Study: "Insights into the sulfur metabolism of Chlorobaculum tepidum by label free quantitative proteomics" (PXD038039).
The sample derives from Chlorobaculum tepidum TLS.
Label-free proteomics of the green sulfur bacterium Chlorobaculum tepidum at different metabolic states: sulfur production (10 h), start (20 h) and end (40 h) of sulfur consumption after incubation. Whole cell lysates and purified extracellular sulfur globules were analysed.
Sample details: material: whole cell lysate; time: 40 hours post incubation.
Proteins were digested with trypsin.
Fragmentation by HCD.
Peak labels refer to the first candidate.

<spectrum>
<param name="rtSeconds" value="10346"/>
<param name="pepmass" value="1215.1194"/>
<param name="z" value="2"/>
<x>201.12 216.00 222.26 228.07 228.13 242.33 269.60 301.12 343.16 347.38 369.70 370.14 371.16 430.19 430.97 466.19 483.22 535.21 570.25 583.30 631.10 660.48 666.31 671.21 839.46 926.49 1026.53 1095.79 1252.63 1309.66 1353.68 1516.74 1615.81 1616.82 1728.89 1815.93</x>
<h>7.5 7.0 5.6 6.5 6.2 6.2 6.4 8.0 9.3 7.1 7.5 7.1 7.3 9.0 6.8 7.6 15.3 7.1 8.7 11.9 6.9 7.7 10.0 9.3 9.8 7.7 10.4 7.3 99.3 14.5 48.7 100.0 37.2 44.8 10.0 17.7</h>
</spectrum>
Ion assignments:
583.30: y5
1026.53: y10
1252.63: y12 +PE
1353.68: y13 +T
1516.74: y14 +Y
1615.81: y15 +V
1728.89: y16 +L
1815.93: y17 +S
201.12: b2 +LS
228.13: int. LN
301.12: int. NDA
343.16: int. LND
430.19: int. SLND
1616.82: y15 iso1
Candidate peptides:
1. LSLNDASLVYTPETSAALGFGFR (fairly high)
Modified residues: none
Elemental formula: C110H169N27O35
Calculated mass: 2428.2274 Da
Matched intensity: 70%
Cleavages seen: 9 of 22
Protein match: Elongation factor 4 (lepA, Q8KCH0)
Taxon: Chlorobaculum tepidum